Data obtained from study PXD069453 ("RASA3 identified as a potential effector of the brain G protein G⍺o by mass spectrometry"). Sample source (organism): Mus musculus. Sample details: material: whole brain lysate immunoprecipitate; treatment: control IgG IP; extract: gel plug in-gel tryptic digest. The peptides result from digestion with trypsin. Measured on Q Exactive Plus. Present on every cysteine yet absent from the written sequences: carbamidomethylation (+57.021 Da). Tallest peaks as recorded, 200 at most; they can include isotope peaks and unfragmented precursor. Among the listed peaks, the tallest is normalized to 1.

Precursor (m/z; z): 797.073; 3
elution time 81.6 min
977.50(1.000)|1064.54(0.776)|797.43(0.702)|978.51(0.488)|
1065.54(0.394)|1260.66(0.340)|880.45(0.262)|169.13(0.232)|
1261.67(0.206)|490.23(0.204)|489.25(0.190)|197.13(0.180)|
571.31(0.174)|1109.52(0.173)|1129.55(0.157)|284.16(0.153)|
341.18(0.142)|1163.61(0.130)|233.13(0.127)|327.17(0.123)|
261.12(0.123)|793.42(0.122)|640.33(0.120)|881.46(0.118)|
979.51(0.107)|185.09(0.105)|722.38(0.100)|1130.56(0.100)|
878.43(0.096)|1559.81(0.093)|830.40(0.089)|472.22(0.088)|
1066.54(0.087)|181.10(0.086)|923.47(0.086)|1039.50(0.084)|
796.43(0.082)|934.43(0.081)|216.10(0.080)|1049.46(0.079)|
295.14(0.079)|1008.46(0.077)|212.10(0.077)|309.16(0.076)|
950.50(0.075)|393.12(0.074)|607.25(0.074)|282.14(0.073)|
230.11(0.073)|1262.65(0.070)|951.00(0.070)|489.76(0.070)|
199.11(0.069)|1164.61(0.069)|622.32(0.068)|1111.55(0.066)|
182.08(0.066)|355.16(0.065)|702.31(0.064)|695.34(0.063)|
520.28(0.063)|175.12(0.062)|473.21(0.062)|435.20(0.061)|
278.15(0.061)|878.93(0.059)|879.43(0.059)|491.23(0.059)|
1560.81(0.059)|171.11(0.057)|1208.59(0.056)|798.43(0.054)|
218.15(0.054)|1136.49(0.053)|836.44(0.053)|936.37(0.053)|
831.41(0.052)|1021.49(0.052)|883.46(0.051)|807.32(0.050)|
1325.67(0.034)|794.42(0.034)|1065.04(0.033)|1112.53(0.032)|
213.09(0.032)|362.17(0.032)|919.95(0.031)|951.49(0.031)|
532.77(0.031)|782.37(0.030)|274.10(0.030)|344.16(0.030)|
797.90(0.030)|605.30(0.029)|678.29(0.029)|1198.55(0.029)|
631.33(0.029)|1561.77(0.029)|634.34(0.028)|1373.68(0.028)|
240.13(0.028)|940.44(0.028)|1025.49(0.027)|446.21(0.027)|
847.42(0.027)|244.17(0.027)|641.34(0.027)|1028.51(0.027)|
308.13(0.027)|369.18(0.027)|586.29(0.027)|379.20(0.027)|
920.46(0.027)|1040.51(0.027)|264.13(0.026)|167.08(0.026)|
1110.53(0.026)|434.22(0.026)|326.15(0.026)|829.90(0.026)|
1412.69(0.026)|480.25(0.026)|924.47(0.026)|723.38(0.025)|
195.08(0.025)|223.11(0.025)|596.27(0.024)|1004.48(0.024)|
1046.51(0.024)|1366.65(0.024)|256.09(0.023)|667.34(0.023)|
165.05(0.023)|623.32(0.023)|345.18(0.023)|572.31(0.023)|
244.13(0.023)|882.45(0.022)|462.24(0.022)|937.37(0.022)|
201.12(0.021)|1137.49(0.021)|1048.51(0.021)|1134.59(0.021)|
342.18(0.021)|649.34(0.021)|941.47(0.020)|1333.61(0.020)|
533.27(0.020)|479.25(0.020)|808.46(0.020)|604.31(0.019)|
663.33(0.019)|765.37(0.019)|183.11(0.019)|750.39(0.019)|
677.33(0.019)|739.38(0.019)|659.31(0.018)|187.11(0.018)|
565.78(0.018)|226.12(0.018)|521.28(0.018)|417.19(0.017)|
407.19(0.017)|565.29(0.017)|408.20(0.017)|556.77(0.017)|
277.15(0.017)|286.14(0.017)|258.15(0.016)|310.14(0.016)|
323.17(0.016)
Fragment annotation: 167.08 -> internal-SP-H2O, 169.13 -> internal-PV-CO, 171.11 -> internal-PT-CO, 181.10 -> internal-PT-H2O, 182.08 -> y1, 183.11 -> internal-SL-H2O, 185.09 -> internal-SP, 187.11 -> internal-VS, 197.13 -> internal-PV, 199.11 -> internal-PT, 201.12 -> internal-SL, 212.10 -> internal-TQ-H2O, 213.09 -> internal-PD, 226.12 -> internal-QP, 230.11 -> internal-TQ, 233.13 -> a2, 244.13 -> internal-DK, 261.12 -> b2, 277.15 -> y2-H2O, 284.16 -> internal-PVS, 309.16 -> internal-PTQ-H2O, 327.17 -> internal-PTQ, 341.18 -> internal-PDK, 344.16 -> b3-H2O, 362.17 -> b3, 407.19 -> b7-NH3^2+, 472.22 -> b4-H2O, 479.25 -> y4, 480.25 -> y9-H2O^2+, 489.25 -> y9^2+, 489.76 -> y9^2+ 13C, 490.23 -> b4, 491.23 -> b4 13C, 532.77 -> y10^2+, 533.27 -> y10^2+ 13C, 556.77 -> b10-NH3^2+, 622.32 -> y12-NH3^2+, 640.33 -> internal-PDKPTT, 641.34 -> internal-PDKPTT 13C, 663.33 -> b12^2+, 667.34 -> internal-PTQPDK, 702.31 -> b6, 722.38 -> y6, 723.38 -> y6 13C, 793.42 -> y7, 794.42 -> y7 13C, 830.40 -> b7, 831.41 -> b7 13C, 880.45 -> y8, 881.46 -> y8 13C, 950.50 -> y18^2+, 951.00 -> y18^2+ 13C, 951.49 -> y18^2+ 13C2, 977.50 -> y9, 978.51 -> y9 13C, 979.51 -> y9 13C2, 1028.51 -> b9, 1039.50 -> b20-NH3^2+, 1046.51 -> y10-H2O, 1064.54 -> y10, 1065.54 -> y10 13C, 1066.54 -> y10 13C2, 1111.55 -> b10-H2O, 1112.53 -> b10-NH3, 1129.55 -> b10, 1130.56 -> b10 13C, 1163.61 -> y11, 1208.59 -> b11-H2O, 1260.66 -> y12, 1261.67 -> y12 13C, 1325.67 -> b12, 1412.69 -> b13, 1559.81 -> y15, 1560.81 -> y15 13C
Putative peptide: YPTQPDKPTTPVSPSASRPSLY
Probability: 99%
Alternatives: none
PTMs: none
Elemental formula: C107H165N27O35
Monoisotopic mass: 2388.1961 Da
Source protein: Protein phosphatase 1 regulatory subunit 12B (Ppp1r12b, Q8BG95)
Neutral mass: 2388.197 Da
Peptide ends: one end was not made by the enzyme